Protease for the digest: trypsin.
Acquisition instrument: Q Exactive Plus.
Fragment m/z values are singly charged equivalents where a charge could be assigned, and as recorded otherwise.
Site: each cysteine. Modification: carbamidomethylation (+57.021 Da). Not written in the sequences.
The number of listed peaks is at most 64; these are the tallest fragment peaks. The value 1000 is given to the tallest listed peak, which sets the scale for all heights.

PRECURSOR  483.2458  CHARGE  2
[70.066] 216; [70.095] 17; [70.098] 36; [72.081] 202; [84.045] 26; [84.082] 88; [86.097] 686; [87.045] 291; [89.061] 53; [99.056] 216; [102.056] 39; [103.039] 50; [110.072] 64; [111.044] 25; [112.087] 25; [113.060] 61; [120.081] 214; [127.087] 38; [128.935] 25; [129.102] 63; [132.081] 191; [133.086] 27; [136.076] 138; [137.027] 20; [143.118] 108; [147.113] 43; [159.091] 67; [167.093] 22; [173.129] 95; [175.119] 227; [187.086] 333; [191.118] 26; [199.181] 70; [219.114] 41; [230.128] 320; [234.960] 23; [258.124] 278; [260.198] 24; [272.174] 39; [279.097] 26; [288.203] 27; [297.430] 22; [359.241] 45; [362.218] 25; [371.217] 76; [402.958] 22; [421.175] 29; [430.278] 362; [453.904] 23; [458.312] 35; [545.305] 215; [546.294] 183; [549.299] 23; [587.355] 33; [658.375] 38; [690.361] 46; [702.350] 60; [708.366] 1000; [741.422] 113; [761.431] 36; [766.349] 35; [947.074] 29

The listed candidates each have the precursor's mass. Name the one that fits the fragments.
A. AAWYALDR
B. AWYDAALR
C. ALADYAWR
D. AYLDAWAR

Option: B; peptide: AWYDAALR. Matching b and y ions: 1 for A, 7 for B, 1 for C and 1 for D.

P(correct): 0.99
Fragment ions: 175.119 [y1 +R]; 288.203 [y2 +L]; 359.241 [y3 +A]; 430.278 [y4 +A]; 545.305 [y5 +D]; 708.366 [y6 +Y]; 258.124 [b2 +AW]; 690.361 [y6-18]; 230.128 [a2]; 279.097 [int(YD)]; 421.175 [int(YDAA)]; 86.097 [imm. L/I]; 112.087 [imm. R-17]; 136.076 [imm. Y]; 159.091 [imm. W]